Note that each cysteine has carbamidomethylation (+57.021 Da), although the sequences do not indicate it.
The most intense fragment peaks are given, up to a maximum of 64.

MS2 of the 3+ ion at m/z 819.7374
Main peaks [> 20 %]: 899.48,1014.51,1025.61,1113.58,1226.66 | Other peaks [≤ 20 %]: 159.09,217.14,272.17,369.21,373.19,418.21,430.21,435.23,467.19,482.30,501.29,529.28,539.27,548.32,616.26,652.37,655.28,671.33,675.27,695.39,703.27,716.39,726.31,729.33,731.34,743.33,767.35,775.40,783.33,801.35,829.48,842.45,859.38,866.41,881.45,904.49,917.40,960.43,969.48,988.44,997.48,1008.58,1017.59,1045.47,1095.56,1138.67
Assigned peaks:
m/z 272.17: y2+
m/z 435.23: y3+
m/z 548.32: y4+
m/z 695.39: y5+
m/z 842.45: y6+
m/z 899.48: y7+
m/z 1014.51: y8+
m/z 1113.58: y9+
m/z 1226.66: y10+
m/z 373.19: b3+
m/z 430.21: b4+
m/z 529.28: b5+
m/z 731.34: b7+
m/z 917.40: b9+
m/z 988.44: b10+
m/z 1045.47: b11+
m/z 418.21: y3-NH3+
m/z 997.48: y8-NH3+
m/z 217.14: a2+
m/z 467.19: int. N(deam)GFF
m/z 159.09: immonium W
Plausible peptides:
1. MIQGVSDEGAGWIVN(deam)GFFLYPR - firm, 99%
Modifications: deamidation on N15 | Molecular formula: C114H165N27O32S | Theoretical neutral mass: 2456.1835 Da | Precursor error: +2.8 ppm | Taxon: Toxoplasma gondii

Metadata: Organisms in this study: Homo sapiens and Toxoplasma gondii RH. Recorded for this sample: strain: RH AP2XII-1 mAID / AP2XI-2 mAID; material: infected human foreskin fibroblast cells; genotype: AP2XII-1 and AP2XI-2 conditional double knockdown (auxin-inducible degron); treatment: indole-3-acetic acid (AP2 depletion); time: 48 h; medium: DMEM with 10% fetal bovine serum. Peptides were generated by digestion with trypsin. The measurements were made on Q Exactive HF.